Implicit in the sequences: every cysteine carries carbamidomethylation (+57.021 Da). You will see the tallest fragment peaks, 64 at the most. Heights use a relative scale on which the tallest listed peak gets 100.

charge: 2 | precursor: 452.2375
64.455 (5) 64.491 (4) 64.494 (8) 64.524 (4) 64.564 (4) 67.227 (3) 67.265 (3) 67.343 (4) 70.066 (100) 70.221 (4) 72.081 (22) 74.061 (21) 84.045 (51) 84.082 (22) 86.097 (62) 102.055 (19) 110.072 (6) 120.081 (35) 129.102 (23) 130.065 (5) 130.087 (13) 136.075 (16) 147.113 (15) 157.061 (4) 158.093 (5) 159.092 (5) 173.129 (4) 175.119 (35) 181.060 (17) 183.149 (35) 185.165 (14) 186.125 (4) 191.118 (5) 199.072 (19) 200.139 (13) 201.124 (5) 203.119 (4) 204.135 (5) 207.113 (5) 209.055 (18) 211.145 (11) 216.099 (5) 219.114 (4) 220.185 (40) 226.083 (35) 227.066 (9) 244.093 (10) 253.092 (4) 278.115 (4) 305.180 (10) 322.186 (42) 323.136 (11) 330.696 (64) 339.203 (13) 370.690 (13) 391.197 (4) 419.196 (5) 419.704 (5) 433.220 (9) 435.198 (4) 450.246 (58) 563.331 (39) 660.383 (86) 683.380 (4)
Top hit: ENPLQFR
Confidence: very strong, 99%
Could also be: none
Theoretical neutral mass: 902.4610 Da
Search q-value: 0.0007
Stretches of unproven order: E1-N2
Ion assignments: {"70.066": "imm P", "84.045": "imm E-H2O", "86.097": "imm L/I", "102.055": "a(1)", "120.081": "imm F", "158.093": "y(1)-NH3", "175.119": "y(1)", "183.149": "internal PL-CO", "211.145": "internal PL", "216.099": "a(2)", "226.083": "b(2)-H2O", "227.066": "b(2)-NH3", "244.093": "b(2)", "322.186": "y(2)", "323.136": "b(3)-H2O", "330.696": "y(5)²⁺", "339.203": "internal PLQ", "433.220": "y(3)-NH3", "450.246": "y(3)", "563.331": "y(4)", "660.383": "y(5)"}

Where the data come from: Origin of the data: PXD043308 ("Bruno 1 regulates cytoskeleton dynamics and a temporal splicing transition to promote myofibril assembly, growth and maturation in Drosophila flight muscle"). The sample under study is from Drosophila melanogaster. Experimental condition: material: flight muscle. Peptides were produced with trypsin as the protease. Which instrument and fragmentation? Q Exactive HF and HCD.